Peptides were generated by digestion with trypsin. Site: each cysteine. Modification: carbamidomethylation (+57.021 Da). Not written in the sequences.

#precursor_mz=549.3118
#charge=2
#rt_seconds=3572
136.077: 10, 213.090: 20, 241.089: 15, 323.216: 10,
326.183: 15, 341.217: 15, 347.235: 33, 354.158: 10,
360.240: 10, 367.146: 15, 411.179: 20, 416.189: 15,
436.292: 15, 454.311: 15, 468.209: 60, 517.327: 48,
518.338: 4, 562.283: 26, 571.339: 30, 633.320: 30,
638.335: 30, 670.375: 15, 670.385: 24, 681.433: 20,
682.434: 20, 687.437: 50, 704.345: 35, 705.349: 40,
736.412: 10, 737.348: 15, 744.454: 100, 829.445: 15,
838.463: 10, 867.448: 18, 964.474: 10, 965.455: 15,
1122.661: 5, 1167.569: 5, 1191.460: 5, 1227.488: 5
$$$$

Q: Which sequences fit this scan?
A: [Gln->pyro-Glu]-QELGGLGISIK (confident, 99%)

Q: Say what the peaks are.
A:
213.090,a_2
341.217,int(LGGL)
347.235,y_3
468.209,b_5
517.327,y_5
687.437,y_7
744.454,y_8

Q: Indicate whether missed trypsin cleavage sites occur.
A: Missed sites: 0.

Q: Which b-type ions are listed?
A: b5.

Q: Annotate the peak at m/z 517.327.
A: m/z 517.327 represents y_5, namely the last 5 residues (GISIK), charge 1+.

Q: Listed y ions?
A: y3, y5, y7 and y8.